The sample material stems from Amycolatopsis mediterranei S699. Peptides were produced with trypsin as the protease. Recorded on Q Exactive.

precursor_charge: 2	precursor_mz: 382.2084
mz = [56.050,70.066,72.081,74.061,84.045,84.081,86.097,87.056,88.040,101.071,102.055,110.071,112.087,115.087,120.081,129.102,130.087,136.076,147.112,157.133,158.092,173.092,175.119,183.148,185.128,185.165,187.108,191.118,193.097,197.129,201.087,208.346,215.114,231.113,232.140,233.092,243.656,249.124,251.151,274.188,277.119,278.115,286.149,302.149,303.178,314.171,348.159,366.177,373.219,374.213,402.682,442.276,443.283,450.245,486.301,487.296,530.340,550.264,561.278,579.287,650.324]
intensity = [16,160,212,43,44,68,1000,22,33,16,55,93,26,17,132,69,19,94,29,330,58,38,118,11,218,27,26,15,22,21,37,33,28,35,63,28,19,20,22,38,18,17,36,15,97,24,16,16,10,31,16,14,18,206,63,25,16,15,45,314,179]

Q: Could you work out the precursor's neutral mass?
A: The neutral mass is 762.402 Da, from (m/z − 1.00728) × 2.

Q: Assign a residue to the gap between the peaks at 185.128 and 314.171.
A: The residue matching the gap of 129.043 is glutamate (E), residue mass 129.043.

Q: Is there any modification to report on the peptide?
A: The answer is no.

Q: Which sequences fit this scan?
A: LAEFAGR - 0.99

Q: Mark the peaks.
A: 84.045 = E-H2O immonium, 86.097 = L/I immonium, 102.055 = E immonium, 112.087 = R-NH3 immonium, 120.081 = F immonium, 157.133 = a2, 158.092 = y1-NH3, 173.092 = internal-AE-CO, 175.119 = y1, 185.128 = b2, 201.087 = internal-AE, 215.114 = y2-NH3, 232.140 = y2, 249.124 = internal-EF-CO, 277.119 = internal-EF, 286.149 = y3-NH3, 303.178 = y3, 314.171 = b3, 450.245 = y4, 561.278 = y5-H2O, 579.287 = y5, 650.324 = y6

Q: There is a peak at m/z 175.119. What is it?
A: m/z 175.119 represents y1, namely the last residue (R), charge 1+.

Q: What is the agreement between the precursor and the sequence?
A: Theoretical m/z 382.2085; mass error -0.2 ppm.

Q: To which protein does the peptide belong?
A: Amidohydrolase-related domain-containing protein (RAM_06365, A0A9R0U6Q5), residues 243 to 249 (not unique: other genes encoding it, 1).

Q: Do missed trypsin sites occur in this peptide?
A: None.